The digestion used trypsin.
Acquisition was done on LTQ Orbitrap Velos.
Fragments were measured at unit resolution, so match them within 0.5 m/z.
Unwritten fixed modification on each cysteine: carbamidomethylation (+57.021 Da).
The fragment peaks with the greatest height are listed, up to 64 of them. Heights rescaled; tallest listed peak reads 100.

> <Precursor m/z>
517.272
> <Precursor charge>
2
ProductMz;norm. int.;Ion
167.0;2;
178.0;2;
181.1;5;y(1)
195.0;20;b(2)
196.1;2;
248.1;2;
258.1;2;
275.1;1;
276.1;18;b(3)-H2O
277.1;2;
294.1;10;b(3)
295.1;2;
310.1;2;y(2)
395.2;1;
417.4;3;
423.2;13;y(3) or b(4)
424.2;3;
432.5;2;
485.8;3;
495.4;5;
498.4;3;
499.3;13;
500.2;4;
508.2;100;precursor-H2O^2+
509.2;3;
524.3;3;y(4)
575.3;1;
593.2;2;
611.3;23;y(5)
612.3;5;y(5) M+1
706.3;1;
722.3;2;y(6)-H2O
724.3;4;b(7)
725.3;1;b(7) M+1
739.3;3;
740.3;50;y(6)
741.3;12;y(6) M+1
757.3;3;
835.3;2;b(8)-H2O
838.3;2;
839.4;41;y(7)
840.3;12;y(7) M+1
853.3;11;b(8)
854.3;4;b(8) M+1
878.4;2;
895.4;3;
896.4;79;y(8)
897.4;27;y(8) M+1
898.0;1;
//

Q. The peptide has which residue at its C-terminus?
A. Residue: arginine (R).

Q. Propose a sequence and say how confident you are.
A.
* HGVESTLER(+6) (prob. 0.99)

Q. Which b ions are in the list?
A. b2, b3, b7 and b8.

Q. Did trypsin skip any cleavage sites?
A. No missed sites.

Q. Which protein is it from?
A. Eukaryotic translation initiation factor 4 gamma 1 (EIF4G1, Q04637), residues 1281 to 1289.

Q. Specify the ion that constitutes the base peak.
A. That peak, m/z 508.2, is precursor-H2O^2+: the whole peptide after loss of water.